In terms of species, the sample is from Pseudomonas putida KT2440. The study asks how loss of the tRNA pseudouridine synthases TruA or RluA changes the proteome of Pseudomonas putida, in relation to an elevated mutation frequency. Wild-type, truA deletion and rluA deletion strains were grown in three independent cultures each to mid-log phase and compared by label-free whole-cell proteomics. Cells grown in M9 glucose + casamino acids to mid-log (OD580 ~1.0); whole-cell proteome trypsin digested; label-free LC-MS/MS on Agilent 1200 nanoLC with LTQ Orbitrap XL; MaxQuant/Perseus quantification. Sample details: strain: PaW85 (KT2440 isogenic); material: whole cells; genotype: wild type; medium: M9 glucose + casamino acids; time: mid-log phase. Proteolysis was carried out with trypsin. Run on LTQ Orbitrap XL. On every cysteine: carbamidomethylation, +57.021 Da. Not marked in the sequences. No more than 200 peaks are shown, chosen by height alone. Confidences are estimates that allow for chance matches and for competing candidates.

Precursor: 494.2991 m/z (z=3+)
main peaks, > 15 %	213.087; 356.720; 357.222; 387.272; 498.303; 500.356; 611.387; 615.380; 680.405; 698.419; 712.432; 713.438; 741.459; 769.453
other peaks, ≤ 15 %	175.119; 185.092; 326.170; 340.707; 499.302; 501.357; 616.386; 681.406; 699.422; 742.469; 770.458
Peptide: RLLDLSAPDIIVR
Estimated confidence: 0.99
Modified residues: none; Elemental formula: C66H117N19O19; Precursor mass error: -1.2 ppm; Explained intensity: 100%; Source protein: DNA-directed RNA polymerase subunit beta' (rpoC, Q88QP1)
Fragment annotation:
y1 175.119
int PD-CO 185.092
int PD 213.087
int PDI 326.170
b6-H2O 2+ 340.707
y6 2+ 356.720
y6 2+ 13C 357.222
y3 387.272
b4 498.303
b4 13C 499.302
y4 500.356
y4 13C 501.357
b5 611.387
y5 615.380
y5 13C 616.386
b6-H2O 680.405
b6-H2O 13C 681.406
b6 698.419
b6 13C 699.422
y6 712.432
y6 13C 713.438
a7 741.459
a7 13C 742.469
b7 769.453
b7 13C 770.458